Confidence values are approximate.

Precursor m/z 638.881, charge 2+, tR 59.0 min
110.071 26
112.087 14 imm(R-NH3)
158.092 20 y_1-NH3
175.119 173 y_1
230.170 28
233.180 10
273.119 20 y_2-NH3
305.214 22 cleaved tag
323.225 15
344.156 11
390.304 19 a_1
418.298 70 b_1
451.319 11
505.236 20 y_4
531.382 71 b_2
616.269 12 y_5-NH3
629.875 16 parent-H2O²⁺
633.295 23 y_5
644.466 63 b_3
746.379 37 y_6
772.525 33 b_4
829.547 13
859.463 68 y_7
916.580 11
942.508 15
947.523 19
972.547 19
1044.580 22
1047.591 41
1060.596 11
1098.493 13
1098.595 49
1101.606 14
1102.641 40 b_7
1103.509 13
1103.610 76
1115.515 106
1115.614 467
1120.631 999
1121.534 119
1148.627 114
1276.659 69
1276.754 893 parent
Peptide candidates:
  [TMTpro]-LLLQNTDR, probability 99%
Modifications: a TMTpro tag on the N-terminus | Monoisotopic mass: 1275.7471 Da | Matched intensity: 41% | Protein: Inter-alpha-trypsin inhibitor heavy chain H4 (ITIH4, Q3T052) | Organism: Bos taurus | Observed mass: 1275.747 Da | Order not shown by the fragments: N5-D7

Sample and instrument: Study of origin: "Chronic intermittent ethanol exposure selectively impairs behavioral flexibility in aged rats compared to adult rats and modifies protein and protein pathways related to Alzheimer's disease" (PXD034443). The sample was taken from Rattus norvegicus. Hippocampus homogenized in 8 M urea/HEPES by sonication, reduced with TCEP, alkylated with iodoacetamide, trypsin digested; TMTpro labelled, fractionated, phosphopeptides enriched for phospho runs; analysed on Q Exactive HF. Sample details: material: hippocampus; time: young adult (8 weeks old at start); tmt mix: ethanol gavage and water gavage rats; fraction: 11. Digestion: trypsin. Acquired on Q Exactive HF.